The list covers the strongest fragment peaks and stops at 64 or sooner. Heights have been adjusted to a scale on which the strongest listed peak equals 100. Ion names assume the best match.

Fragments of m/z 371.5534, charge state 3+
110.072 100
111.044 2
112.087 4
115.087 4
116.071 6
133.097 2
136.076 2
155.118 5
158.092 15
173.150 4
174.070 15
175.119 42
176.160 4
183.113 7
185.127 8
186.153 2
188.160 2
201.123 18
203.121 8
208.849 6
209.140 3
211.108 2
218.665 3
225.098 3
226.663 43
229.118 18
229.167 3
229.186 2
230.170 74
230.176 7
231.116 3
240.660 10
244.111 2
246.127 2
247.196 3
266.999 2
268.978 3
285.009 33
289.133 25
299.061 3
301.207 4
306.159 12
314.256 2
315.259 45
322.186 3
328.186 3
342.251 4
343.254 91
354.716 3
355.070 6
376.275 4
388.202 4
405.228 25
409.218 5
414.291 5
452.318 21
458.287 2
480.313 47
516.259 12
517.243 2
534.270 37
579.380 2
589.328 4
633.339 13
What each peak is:
175.119 y(1) +R
306.159 y(2) +M
405.228 y(3) +V
534.270 y(4) +E
633.339 y(5) +V
343.254 b(1) +(+229.16)-L
480.313 b(2) +H
240.660 b(2)++
579.380 b(3) +V
354.716 b(4)++ +E
158.092 y(1)-NH3
289.133 y(2)-NH3
388.202 y(3)-NH3
516.259 y(4)-H2O
517.243 y(4)-NH3
315.259 a(1)
452.318 a(2)
201.123 int(VE-CO)
203.121 int(VM-CO)
211.108 int(VE-H2O)
229.118 int(VE)
231.116 int(VM)
328.186 int(VEV)
110.072 immonium H
112.087 immonium R-NH3
230.170 intact tag
Putative peptide: (+229.16)-LHVEVMR
Conf.: very high
PTMs: a TMT 6/10/11-plex tag on the N-terminus
Molecular formula: C46[13C]4H86N13[15N]O12S
Theoretical neutral mass: 1111.6375 Da
Explained intensity: 74%
Bonds covered: 6 of 6
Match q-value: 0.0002
Residues the ladder does not order: none

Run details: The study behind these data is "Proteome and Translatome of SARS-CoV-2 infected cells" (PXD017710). The sample comes from Homo sapiens. enzyme=trypsin. The mass spectrometer used was Q Exactive HF, with HCD as the fragmentation method.